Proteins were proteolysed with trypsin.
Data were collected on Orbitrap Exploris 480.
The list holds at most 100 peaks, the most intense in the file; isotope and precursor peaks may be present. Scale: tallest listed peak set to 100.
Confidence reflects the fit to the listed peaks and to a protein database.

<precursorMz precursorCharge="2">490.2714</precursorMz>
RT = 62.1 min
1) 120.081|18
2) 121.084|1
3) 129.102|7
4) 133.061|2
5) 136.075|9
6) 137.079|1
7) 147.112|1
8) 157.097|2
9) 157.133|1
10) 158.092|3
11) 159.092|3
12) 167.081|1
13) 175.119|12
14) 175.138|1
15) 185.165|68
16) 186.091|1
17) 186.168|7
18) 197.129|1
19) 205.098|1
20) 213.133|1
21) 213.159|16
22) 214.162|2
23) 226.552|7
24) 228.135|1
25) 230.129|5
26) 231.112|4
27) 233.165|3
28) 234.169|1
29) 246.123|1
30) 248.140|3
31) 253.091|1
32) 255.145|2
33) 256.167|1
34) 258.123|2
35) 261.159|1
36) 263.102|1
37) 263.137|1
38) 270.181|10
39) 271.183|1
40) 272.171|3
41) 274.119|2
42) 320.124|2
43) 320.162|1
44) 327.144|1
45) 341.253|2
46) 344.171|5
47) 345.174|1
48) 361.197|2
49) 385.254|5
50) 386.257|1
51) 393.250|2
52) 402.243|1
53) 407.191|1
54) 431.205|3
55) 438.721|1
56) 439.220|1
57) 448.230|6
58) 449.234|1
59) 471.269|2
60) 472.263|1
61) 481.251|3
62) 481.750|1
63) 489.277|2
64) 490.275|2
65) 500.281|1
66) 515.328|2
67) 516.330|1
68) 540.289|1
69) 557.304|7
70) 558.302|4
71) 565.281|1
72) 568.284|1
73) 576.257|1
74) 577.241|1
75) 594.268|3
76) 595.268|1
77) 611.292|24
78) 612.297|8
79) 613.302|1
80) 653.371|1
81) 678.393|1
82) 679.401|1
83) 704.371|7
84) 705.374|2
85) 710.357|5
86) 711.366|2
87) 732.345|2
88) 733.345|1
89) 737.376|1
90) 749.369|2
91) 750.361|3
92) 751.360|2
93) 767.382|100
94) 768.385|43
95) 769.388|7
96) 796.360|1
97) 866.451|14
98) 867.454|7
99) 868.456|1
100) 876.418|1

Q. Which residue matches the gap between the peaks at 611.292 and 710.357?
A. Between the peaks lies a gap of 99.065, matching valine (V), for which the residue mass is 99.068.

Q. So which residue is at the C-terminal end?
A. Arginine, symbol R.

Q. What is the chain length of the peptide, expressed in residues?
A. Number of residues: 8.

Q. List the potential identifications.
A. LVGVYSWR
Confidence in the match: firm, 99%

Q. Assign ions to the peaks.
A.
129.102,VG-CO internal
136.075,immonium Y
137.079,immonium Y 13C
157.097,VG internal
158.092,y1-NH3+
159.092,immonium W
175.119,y1+
185.165,a2+
186.168,a2+ 13C
213.159,b2+
214.162,b2+ 13C
246.123,SW-CO internal
256.167,VGV internal
263.137,VY internal
270.181,b3+
271.183,b3+ 13C
274.119,SW internal
320.162,GVY internal
344.171,y2-NH3+
345.174,y2-NH3+ 13C
361.197,y2+
407.191,GVYS internal
431.205,y3-NH3+
448.230,y3+
449.234,y3+ 13C
490.275,precursor++
594.268,y4-NH3+
595.268,y4-NH3+ 13C
611.292,y4+
612.297,y4+ 13C
613.302,y4+ 13C2
710.357,y5+
711.366,y5+ 13C
749.369,y6-H2O+
750.361,y6-NH3+
751.360,y6-NH3+ 13C
767.382,y6+
768.385,y6+ 13C
769.388,y6+ 13C2
866.451,y7+
867.454,y7+ 13C
868.456,y7+ 13C2
Another precursor seems to contribute: QFFGDIPR [z=2] - y2+ 272.171, y3+ 385.254, y4+ 500.281, y5+ 557.304, y6+ 704.371